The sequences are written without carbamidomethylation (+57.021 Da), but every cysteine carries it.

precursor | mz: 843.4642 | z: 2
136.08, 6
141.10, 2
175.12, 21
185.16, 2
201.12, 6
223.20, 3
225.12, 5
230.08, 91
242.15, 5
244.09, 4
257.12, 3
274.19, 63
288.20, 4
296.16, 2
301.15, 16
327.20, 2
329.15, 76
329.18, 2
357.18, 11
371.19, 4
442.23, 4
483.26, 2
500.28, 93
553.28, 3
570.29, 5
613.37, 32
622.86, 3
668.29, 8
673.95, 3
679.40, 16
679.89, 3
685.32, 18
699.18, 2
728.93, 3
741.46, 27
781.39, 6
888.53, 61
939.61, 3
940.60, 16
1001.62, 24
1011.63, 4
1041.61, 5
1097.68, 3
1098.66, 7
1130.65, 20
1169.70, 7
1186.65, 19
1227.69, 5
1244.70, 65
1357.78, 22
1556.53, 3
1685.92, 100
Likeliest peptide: DNVLNELFKIPEVR
Reliability: near certain
Modifications: none
Chemical formula: C76H124N20O23
Calculated monoisotopic mass: 1684.9148 Da
Precursor error: -0.6 ppm
Intensity explained: 87%
Backbone bonds with an ion: 11 of 13
Source protein: Putative transcriptional regulator, AsnC family (NVIE_024360, A0A060HT92)
Protein positions: 80-93
Taxon: Nitrososphaera viennensis
Measured neutral mass: 1684.914 Da
Assignments:
175.12	y_1
230.08	b_2
244.09	internal NE
274.19	y_2
301.15	a_3
327.20	internal NVL
329.15	b_3
357.18	internal LNE
442.23	b_4
483.26	y_4-NH3
500.28	y_4
613.37	y_5
622.86	y_10²⁺
668.29	b_6-NH3
679.40	y_11²⁺
685.32	b_6
728.93	y_12²⁺
741.46	y_6
888.53	y_7
1001.62	y_8
1130.65	y_9
1186.65	b_10
1244.70	y_10
1357.78	y_11
1685.92	p

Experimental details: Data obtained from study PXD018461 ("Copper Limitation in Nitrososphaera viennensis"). The sample is from Nitrososphaera viennensis EN76. Experimental condition: strain: EN76; material: cells; treatment: copper limitation (TETA chelator); time: 13 days; extract: TRIzol protein extract. enzyme=trypsin. Analysis was carried out on Q Exactive Plus. Where isotope peaks gave a fragment's charge, it was converted to its singly charged m/z.